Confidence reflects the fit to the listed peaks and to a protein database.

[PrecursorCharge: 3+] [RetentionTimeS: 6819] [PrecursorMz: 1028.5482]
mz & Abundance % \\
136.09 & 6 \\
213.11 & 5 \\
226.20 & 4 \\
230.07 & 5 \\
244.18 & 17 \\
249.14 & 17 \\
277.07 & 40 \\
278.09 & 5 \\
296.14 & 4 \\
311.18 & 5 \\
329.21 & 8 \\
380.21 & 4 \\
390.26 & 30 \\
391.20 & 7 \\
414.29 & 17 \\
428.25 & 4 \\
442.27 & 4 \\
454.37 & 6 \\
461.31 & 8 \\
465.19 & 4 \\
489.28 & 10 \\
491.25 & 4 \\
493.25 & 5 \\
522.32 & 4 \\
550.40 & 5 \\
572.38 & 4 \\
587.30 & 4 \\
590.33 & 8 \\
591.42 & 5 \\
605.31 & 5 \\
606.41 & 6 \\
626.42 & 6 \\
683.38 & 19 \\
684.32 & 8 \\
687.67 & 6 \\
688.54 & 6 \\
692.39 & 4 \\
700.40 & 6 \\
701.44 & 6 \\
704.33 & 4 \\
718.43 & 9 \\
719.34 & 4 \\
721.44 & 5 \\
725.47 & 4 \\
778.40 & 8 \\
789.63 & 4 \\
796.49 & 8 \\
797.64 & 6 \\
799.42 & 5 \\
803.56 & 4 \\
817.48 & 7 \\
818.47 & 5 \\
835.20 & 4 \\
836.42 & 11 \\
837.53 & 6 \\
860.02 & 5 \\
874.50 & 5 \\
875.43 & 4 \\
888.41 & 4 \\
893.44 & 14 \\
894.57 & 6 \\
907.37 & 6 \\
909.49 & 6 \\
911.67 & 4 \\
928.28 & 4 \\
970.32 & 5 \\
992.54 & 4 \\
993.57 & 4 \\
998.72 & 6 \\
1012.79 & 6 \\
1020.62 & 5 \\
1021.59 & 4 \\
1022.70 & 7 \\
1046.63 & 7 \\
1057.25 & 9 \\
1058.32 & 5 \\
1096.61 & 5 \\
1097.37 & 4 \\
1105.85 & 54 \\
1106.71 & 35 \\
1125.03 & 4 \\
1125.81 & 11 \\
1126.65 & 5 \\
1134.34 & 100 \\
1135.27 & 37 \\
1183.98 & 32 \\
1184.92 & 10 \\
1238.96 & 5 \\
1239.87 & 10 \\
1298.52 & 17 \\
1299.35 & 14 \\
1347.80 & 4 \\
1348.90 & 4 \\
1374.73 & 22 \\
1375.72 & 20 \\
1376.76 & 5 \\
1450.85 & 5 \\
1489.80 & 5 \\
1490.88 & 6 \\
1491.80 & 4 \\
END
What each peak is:
244.18  y2
414.29  y4
626.42  y6
683.38  y7
796.49  y8
909.49  y9
1046.63  y10
1374.73  y13
1489.80  y14
1057.25  y20 2+
1105.85  y21 2+
1134.34  y22 2+
1183.98  y23 2+
1298.52  y25 2+
1347.80  y26 2+
277.07  b2
390.26  b3
489.28  b4
590.33  b5
718.43  b6
817.48  b7
874.50  b8
226.20  y2-H2O
778.40  y8-H2O
572.38  b5-H2O
700.40  b6-H2O
701.44  b6-NH3
249.14  a2
1125.81  y22-NH3 2+ or b11
391.20  b3 M+1
684.32  y7 M+1
719.34  b6 M+1
875.43  b8 M+1
1375.72  y13 M+1
Matches:
#1 YIIVTQVGPGPQILDDPC(+57.02)AHLLGPDGLPK [99%]
PTMs: carbamidomethylation on C18 | Elemental formula: C140H223N35O41S | Error: +2.1 ppm | Intensity explained: 56% | Bond coverage: 17 of 28 | Source protein: Diphosphomevalonate decarboxylase (MVD, P53602) | Protein's organism: Homo sapiens

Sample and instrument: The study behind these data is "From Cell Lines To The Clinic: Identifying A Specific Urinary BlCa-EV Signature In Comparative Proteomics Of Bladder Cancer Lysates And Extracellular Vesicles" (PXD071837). The biological source of the sample is Homo sapiens. Proteolysis was carried out with trypsin. Setup: Orbitrap Eclipse, HCD. Fragment m/z values are accurate only to about 0.5.